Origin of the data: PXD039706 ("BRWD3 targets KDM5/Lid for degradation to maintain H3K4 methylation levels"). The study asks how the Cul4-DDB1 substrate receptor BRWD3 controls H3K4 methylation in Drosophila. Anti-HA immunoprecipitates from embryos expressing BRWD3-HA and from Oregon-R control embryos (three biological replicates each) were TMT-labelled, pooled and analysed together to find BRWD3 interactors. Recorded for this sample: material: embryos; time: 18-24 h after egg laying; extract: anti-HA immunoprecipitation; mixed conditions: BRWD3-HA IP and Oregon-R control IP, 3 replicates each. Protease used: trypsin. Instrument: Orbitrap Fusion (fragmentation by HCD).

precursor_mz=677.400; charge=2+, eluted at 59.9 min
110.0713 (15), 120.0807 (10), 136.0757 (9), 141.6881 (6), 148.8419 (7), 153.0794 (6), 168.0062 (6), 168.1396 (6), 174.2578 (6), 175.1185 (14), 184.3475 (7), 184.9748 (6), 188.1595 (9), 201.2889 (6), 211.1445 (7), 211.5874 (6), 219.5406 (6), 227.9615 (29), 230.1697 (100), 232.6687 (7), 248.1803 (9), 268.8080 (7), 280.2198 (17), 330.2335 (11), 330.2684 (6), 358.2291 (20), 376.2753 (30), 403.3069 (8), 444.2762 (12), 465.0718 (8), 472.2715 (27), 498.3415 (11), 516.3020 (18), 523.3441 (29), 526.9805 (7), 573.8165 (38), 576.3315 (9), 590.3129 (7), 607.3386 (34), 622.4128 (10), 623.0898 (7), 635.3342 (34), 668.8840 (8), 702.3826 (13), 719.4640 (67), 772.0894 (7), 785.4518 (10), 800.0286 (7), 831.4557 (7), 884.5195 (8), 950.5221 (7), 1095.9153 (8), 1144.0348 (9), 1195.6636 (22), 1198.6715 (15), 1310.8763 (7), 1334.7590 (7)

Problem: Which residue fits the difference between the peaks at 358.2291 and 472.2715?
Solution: Here the gap is 114.0424, a match for asparagine (N) with its residue mass of 114.0429.

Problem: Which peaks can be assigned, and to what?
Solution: 376.2753 -> y1 +K(tmt), 523.3441 -> y2 +F, 622.4128 -> y3 +V, 719.4640 -> y4 +P, 358.2291 -> b1 +(tmt)-Q, 472.2715 -> b2 +N, 635.3342 -> b3 +Y, 831.4557 -> b5 +PV, 330.2335 -> a1, 444.2762 -> a2, 607.3386 -> a3, 668.8840 -> prec-NH3++, 120.0807 -> immonium F, 136.0757 -> immonium Y, 230.1697 -> whole tag

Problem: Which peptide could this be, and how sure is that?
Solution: (tmt)-QNYPVFK(tmt)
Estimated confidence: firm, 99%
Alternative assignments: none found

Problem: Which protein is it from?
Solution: Mucin-5AC (Dmel\CG15080, A1ZBD8), residues 949 to 955; number of other genes with the same peptide: 1.

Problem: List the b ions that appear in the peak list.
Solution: b1, b2, b3 and b5.

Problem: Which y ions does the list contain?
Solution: y1, y2, y3 and y4.

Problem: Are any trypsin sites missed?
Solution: None.